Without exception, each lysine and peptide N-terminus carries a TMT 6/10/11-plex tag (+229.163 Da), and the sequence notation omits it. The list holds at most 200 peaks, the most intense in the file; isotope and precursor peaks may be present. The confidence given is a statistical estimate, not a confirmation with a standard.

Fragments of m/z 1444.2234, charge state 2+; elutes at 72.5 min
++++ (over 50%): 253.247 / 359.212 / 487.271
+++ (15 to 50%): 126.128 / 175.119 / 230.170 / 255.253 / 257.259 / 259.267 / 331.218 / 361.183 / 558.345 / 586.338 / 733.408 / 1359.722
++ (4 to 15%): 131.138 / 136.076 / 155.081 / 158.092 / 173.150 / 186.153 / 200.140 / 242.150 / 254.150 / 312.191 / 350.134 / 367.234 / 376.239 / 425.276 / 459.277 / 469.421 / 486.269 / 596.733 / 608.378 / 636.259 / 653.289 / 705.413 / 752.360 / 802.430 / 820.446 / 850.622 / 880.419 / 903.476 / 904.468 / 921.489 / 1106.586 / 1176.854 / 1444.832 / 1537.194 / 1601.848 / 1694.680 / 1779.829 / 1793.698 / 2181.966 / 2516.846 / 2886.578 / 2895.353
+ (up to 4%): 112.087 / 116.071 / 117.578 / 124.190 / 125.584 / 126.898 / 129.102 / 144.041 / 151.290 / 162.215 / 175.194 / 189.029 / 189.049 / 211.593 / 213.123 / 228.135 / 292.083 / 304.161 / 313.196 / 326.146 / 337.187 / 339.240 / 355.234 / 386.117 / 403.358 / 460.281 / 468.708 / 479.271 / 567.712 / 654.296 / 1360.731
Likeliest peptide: EQVFSTYSDNQPGVLIQVYEGER
Posterior probability: 0.99
Other candidates: nothing close
Theoretical neutral mass: 2886.4239 Da; Precursor mass error: +2.9 ppm; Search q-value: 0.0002
Assigned peaks:
112.09  Imm-R-NH3
126.13  tag reporter
131.14  tag reporter
136.08  Imm-Y
155.08  int. PG
158.09  y1-NH3
175.12  y1
200.14  int. QV-CO
228.14  int. QV
230.17  intact tag
242.15  int. IQ
254.15  int. PGV
304.16  y2
331.22  a1
350.13  int. YEG
355.23  int. LIQ
359.21  b1
361.18  y3
367.23  int. PGVL
459.28  a2
460.28  a2 isotope
487.27  b2
558.35  a3
586.34  b3
608.38  int. PGVLIQ
636.26  y5-NH3
653.29  y5
654.30  y5 isotope
705.41  a4
733.41  b4
752.36  y6
802.43  b5-H2O
820.45  b5
880.42  y7
903.48  b6-H2O
904.47  b6-NH3
921.49  b6
1106.59  y9
1359.72  y12
1360.73  y12 isotope
1601.85  y14

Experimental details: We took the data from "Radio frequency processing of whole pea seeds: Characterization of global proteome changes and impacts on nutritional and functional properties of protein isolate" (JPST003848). The sample derives from Lathyrus oleraceus subsp. oleraceus. Protease for the digest: trypsin. Instrument: Q Exactive.